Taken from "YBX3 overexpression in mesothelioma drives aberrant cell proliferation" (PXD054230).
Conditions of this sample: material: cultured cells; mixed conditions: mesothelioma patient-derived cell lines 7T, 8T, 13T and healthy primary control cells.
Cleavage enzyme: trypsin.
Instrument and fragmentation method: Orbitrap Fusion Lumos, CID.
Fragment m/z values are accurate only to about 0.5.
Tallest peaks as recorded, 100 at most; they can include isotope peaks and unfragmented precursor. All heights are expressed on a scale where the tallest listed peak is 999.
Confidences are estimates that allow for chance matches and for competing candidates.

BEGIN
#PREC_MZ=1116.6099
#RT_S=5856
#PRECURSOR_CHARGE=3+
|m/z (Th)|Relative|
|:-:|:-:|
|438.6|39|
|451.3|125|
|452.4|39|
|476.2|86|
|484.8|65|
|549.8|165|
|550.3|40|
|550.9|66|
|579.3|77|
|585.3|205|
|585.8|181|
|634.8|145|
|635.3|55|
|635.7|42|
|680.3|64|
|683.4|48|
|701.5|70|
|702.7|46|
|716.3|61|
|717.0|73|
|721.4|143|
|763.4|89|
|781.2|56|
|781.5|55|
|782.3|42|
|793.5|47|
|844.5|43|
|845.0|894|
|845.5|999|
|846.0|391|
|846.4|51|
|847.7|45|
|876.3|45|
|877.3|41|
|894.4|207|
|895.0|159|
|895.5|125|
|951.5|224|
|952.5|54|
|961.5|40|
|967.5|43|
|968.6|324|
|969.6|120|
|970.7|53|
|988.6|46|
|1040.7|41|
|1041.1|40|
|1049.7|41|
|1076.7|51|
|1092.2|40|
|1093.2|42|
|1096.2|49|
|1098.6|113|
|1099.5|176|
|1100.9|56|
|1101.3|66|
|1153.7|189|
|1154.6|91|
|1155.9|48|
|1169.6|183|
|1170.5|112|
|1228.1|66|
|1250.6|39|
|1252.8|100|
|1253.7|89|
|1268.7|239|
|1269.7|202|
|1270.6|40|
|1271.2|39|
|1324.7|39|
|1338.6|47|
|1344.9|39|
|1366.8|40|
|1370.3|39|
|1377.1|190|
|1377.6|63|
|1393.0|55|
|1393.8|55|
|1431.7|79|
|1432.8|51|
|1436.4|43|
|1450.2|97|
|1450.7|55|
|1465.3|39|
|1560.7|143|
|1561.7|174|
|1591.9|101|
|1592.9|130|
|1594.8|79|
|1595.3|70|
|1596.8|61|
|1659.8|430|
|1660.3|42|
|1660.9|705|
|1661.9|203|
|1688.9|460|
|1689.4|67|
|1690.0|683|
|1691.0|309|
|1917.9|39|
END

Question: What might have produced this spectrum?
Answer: (tmtpro)-DMETIGFAVYEVPPELVGQPAVHLK(tmtpro)
Match confidence: 99%

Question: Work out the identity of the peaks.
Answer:
y1: 451.3
y1 M+1: 452.4
b6(2+): 476.2
y6(2+): 484.8
b7(2+): 549.8
b8(2+): 585.3
b9(2+): 634.8
b3: 680.3
y3: 701.5
b4-H2O: 763.4
y13(2+): 845.5
y14(2+): 895.0
b6: 951.5
b6 M+1: 952.5
y6: 968.6
y6 M+1: 969.6
y16(2+): 1040.7
b7: 1098.6
y8: 1153.7
y8 M+1: 1154.6
b8: 1169.6
b8 M+1: 1170.5
b9-H2O: 1250.6
y9: 1252.8
y9 M+1: 1253.7
b9: 1268.7
b9 M+1: 1269.7
b10: 1431.7
b10 M+1: 1432.8
b11: 1560.7
b11 M+1: 1561.7
y12: 1591.9
b12: 1659.8
y13: 1688.9

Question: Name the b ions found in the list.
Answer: b3, b6, b7, b8, b9, b10, b11 and b12.

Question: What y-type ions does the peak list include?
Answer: y1, y3, y6, y8, y9, y12, y13, y14 and y16.

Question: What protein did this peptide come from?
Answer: Calpain-1 catalytic subunit (CAPN1, P07384), residues 437 to 461.